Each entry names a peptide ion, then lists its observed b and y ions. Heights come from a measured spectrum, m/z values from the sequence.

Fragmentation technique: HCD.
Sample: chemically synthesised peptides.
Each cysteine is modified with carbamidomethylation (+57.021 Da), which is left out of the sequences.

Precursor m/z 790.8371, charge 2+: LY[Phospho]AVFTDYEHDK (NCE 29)
1467.583 (0.05) "y11"
1319.534 (0.01) "b10"
1224.553 (0.43) "y10"
1182.475 (0.01) "b9"
1153.516 (0.29) "y9"
1054.448 (1.00) "y8"
907.379 (0.43) "y7"
890.370 (0.03) "b7"
806.332 (0.18) "y6"
775.343 (0.01) "b6"
734.295 (0.06) "y11++"
717.784 (0.01) "b11++"
691.305 (0.19) "y5"
674.295 (0.07) "b5"
612.780 (0.03) "y10++"
528.241 (0.12) "y4"
527.227 (0.44) "b4"
428.158 (0.82) "b3"
399.199 (0.16) "y3"
357.121 (0.56) "b2"
262.140 (0.06) "y2"
147.113 (0.03) "y1"

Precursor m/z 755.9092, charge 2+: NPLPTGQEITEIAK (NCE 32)
1299.715 (0.06) "y12"
1186.631 (1.00) "y11"
1089.579 (0.12) "y10"
988.531 (0.15) "y9"
931.509 (0.03) "y8"
803.451 (0.07) "y7"
674.408 (0.07) "y6"
650.361 (0.05) "y12++"
593.819 (0.29) "y11++"
561.324 (0.11) "y5"
460.277 (0.03) "y4"
331.234 (0.05) "y3"
325.187 (0.50) "b3"
218.150 (0.08) "y2"
212.103 (0.30) "b2"
147.113 (0.05) "y1"

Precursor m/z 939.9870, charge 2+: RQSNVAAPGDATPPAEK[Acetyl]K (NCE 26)
1562.756 (0.15) "b16"
1294.664 (0.05) "y13"
1223.627 (0.05) "y12"
1168.571 (0.83) "b12"
1152.589 (0.43) "y11"
1067.523 (0.04) "b11"
996.486 (0.36) "b10"
883.488 (0.21) "y8"
727.385 (0.55) "b7"
711.404 (1.00) "y6"
656.347 (0.07) "b6"
614.351 (0.11) "y5"
446.261 (0.05) "y3"
317.218 (0.27) "y2"
147.113 (0.04) "y1"

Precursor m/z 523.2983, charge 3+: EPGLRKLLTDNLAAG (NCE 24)
746.928 (0.13) "b14++"
711.409 (1.00) "b13++"
675.891 (0.73) "b12++"
671.396 (0.02) "y13++"
619.349 (0.35) "b11++"
562.327 (0.01) "b10++"
553.309 (0.04) "b5"
218.114 (0.06) "y3"
147.076 (0.86) "y2"

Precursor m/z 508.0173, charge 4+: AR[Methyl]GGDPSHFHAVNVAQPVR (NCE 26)
939.443 (0.02) "b9"
829.911 (0.03) "b16++"
783.447 (0.12) "y7"
765.882 (0.31) "b15++"
730.363 (0.37) "b14++"
687.873 (0.02) "y12++"
680.829 (1.00) "b13++"
669.404 (0.06) "y6"
655.316 (0.02) "b7"
623.807 (0.22) "b12++"
619.344 (0.02) "y11++"
574.273 (0.26) "b11++"
570.336 (0.44) "y5"
553.610 (0.03) "b16+++"
538.755 (0.16) "b10++"
520.279 (0.09) "y14+++"
510.924 (0.06) "b15+++"
499.299 (0.50) "y4"
487.244 (0.26) "b14+++"
471.231 (0.34) "b5"
454.222 (0.72) "b13+++"
416.207 (0.07) "b12+++"
383.185 (0.06) "b11+++"
371.240 (0.66) "y3"
359.506 (0.03) "b10+++"
285.672 (0.02) "y5++"
274.187 (0.02) "y2"
186.124 (0.10) "y3++"
175.119 (0.06) "y1"

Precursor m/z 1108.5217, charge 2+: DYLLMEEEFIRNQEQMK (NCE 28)
1451.695 (0.20) "y11"
1193.609 (0.20) "y9"
1051.008 (0.60) "y16++"
1046.541 (0.20) "y8"
969.949 (0.20) "b15++"
969.477 (0.40) "y15++"
933.457 (0.40) "y7"
912.935 (0.40) "y14++"
856.393 (0.40) "y13++"
505.266 (0.60) "b4"
406.212 (0.20) "y3"
392.182 (1.00) "b3"
279.098 (0.60) "b2"
278.153 (0.40) "y2"

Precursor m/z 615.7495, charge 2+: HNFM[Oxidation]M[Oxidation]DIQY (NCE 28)
1049.418 (0.24) "b8"
921.359 (0.65) "b7"
808.275 (1.00) "b6"
693.248 (0.14) "b5"
546.213 (0.24) "b4"
525.213 (0.03) "b8++"
461.183 (0.04) "b7++"
404.641 (0.79) "b6++"
399.178 (0.05) "b3"
347.128 (0.12) "b5++"
310.140 (0.21) "y2"
273.610 (0.04) "b4++"
252.109 (0.06) "b2"
182.081 (0.32) "y1"

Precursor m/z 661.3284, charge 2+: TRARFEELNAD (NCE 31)
1064.501 (0.21) "y9"
993.464 (0.10) "y8"
837.362 (0.04) "y7"
610.805 (0.10) "y10++"
594.810 (0.79) "b10++"
559.291 (1.00) "b9++"
502.270 (0.20) "b8++"
485.294 (0.09) "b4"
445.728 (0.57) "b7++"
381.206 (0.32) "b6++"
329.193 (0.05) "b3"
319.125 (0.11) "y3"
258.156 (0.08) "b2"
205.082 (0.18) "y2"
134.045 (0.04) "y1"

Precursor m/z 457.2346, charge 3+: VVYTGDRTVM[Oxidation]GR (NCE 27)
635.814 (0.17) "y11++"
586.280 (1.00) "y10++"
504.748 (0.15) "y9++"
454.224 (0.06) "y8++"
368.200 (0.03) "y6++"
199.144 (0.10) "b2"

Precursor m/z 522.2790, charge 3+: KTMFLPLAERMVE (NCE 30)
944.487 (0.19) "y8"
847.434 (0.23) "y7"
831.480 (0.11) "b7"
734.350 (0.86) "y6"
718.396 (0.07) "b6"
709.388 (0.16) "b12++"
663.313 (0.26) "y5"
659.854 (0.16) "b11++"
621.343 (1.00) "b5"
594.334 (0.11) "b10++"
534.270 (0.06) "y4"
508.259 (0.28) "b4"
472.747 (0.52) "y8++"
367.679 (0.03) "y6++"
361.190 (0.03) "b3"
359.701 (0.18) "b6++"
311.175 (0.03) "b5++"
247.129 (0.04) "y2"
230.150 (0.02) "b2"
148.060 (0.26) "y1"

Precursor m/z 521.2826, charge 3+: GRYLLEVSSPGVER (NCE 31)
1005.536 (0.05) "b9"
959.479 (0.04) "y9"
918.504 (0.05) "b8"
831.472 (0.18) "b7"
830.437 (0.13) "y8"
732.404 (1.00) "b6"
731.368 (0.57) "y7"
694.364 (0.13) "b13++"
644.336 (0.27) "y6"
603.361 (0.40) "b5"
557.304 (0.85) "y5"
503.272 (0.02) "b9++"
490.277 (0.33) "b4"
460.251 (0.21) "y4"
459.756 (0.04) "b8++"
416.240 (0.02) "b7++"
403.230 (0.03) "y3"
377.193 (0.04) "b3"
366.706 (0.06) "b6++"
322.672 (0.06) "y6++"
304.162 (0.03) "y2"
302.184 (0.04) "b5++"
279.156 (0.49) "y5++"
175.119 (0.11) "y1"

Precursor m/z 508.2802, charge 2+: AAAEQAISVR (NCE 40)
944.516 (0.05) "y9"
873.479 (0.51) "y8"
802.442 (0.49) "y7"
673.399 (0.93) "y6"
545.341 (0.89) "y5"
474.303 (0.51) "y4"
471.220 (0.03) "b5"
361.219 (0.62) "y3"
343.161 (0.06) "b4"
274.187 (0.09) "y2"
214.119 (0.33) "b3"
175.119 (0.41) "y1"
143.081 (1.00) "b2"